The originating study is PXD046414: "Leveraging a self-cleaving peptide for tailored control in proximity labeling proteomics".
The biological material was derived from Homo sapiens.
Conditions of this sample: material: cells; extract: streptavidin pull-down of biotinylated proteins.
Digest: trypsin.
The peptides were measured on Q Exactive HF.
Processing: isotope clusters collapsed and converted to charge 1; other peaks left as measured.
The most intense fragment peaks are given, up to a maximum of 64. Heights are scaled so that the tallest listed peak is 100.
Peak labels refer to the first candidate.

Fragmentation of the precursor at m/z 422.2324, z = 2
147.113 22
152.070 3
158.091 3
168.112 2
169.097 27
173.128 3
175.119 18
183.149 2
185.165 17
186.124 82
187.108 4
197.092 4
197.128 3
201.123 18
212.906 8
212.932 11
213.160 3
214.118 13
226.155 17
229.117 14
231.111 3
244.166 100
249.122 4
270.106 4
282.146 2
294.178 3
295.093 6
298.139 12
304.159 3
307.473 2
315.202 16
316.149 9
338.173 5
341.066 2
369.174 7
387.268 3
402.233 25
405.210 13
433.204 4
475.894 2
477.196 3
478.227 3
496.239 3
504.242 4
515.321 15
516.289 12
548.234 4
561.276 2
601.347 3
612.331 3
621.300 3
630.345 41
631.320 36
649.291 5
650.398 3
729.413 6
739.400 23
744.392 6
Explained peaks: y1+ (147.113), y2+ (244.166), y3+ (315.202), y4+ (402.233), y5+ (515.321), y6+ (630.345), y7+ (729.413), b2+ (214.118), y2-H2O+ (226.155), y6-H2O+ (612.331), b2-NH3+ (197.092), a2+ (186.124), int. AP (169.097), int. IS-CO (173.128), int. IS (201.123), int. DI (229.117), int. DIS-H2O (298.139), int. DIS (316.149)
Peptide call: NVDISAPK
Confidence: confident
Calculated monoisotopic mass: 842.4498 Da
Share of listed intensity explained: 63%
Cleavages seen: 7 of 7
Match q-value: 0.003
Protein's organism: Homo sapiens